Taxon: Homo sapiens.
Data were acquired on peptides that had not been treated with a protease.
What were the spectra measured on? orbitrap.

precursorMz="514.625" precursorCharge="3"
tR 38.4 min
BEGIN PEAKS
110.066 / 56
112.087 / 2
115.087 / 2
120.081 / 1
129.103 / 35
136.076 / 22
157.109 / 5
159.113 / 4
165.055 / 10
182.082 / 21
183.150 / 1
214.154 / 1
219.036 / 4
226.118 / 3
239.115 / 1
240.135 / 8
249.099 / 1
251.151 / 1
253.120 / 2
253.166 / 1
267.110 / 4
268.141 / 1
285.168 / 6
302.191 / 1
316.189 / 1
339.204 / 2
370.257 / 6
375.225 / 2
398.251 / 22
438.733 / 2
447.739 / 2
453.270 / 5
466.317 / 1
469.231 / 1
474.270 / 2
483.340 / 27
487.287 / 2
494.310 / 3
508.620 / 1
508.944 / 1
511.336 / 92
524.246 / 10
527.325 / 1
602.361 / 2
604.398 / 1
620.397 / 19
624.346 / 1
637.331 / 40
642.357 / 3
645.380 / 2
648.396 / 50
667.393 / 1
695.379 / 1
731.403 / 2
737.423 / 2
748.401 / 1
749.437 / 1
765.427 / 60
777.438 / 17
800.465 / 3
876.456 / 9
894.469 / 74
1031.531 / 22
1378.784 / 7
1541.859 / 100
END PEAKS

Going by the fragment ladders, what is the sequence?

With a charge of 3+, the precursor at m/z 514.625 amounts to 1540.853 Da as a neutral molecule.

y series, read from the C-terminus, starting from water plus a proton (19.018):
y1 182.082: +163.064 = Y
y2 253.120: +71.038 = A
y4 524.246: +271.126 = a gap that fits D + R (order open)
y5 637.331: +113.085 = L/I
y6 765.427: +128.096 = K
y7 894.469: +129.042 = E
y8 1031.531: +137.062 = H
Last y -> MH+ (whole peptide): 510.33 = an open gap

b-ion series, N-terminus onward, starting at 1.007 (a proton):
b2 285.168: +284.161 = a gap that fits Q + R (order open)
b3 398.251: +113.083 = L/I
b4 511.336: +113.085 = L/I
b5 648.396: +137.060 = H
b6 777.438: +129.042 = E

These steps get as far as (284.161 Da)LLHEKL(271.126 Da)AY, leaving the gaps open. Each L may be isoleucine.

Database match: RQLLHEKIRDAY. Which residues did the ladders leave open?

- RQ: calculated 284.160, observed 284.161
- RD: calculated 271.128, observed 271.126
Its calculated mass is 1540.847 Da, and the precursor gives 1540.853.

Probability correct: 99%
Peaks accounted for: Imm-R-NH3 (112.087) | Imm-Y (136.076) | y1+ (182.082) | internal-HE-CO (239.115) | internal-HE-H2O (249.099) | internal-LH (251.151) | y2+ (253.120) | internal-HE (267.110) | b2-NH3+ (268.141) | b2+ (285.168) | b5-NH3++ (316.189) | a3+ (370.257) | b3+ (398.251) | y7-H2O++ (438.733) | y7++ (447.739) | b7++ (453.270) | a4+ (483.340) | b4-NH3+ (494.310) | p-H2O+++ (508.620) | p-NH3+++ (508.944) | b4+ (511.336) | y4+ (524.246) | a5+ (620.397) | y5+ (637.331) | b10++ (645.380) | b5+ (648.396) | y6-NH3+ (748.401) | y6+ (765.427) | b6+ (777.438) | y7-H2O+ (876.456) | y7+ (894.469) | y8+ (1031.531) | p+ (1541.859)